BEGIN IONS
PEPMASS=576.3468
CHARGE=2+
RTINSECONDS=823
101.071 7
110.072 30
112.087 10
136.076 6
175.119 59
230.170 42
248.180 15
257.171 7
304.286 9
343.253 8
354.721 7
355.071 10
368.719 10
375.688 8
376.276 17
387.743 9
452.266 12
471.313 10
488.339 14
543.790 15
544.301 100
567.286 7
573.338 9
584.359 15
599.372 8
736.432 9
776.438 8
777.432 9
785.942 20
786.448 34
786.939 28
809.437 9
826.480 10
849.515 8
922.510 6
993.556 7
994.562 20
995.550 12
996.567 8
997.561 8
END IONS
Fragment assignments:
- imm. Q, 101.071
- imm. H, 110.072
- imm. R-17, 112.087
- y1, 175.119
- cleaved tag, 230.170
- b1, 343.253
- b4^2, 368.719
- b2, 471.313
- b3, 599.372
- b4, 736.432
- y6, 809.437
- b5, 849.515
Peptide: [TMT6plex]-LQQHLQR
Estimated probability: 50%
Alternatives: [TMT6plex]-LQQHIQR [50%]
The I/L forms fit the peaks equally well.
Observed mass: 1150.679 Da

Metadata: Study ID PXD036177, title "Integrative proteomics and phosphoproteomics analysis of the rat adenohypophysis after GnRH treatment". Organism of origin: Rattus norvegicus. Conditions of this sample: material: adenohypophysis; multiplexed conditions: negative control and GnRH (gonadorelin) treated. The protease here was trypsin. Data were collected with HCD fragmentation on Q Exactive HF.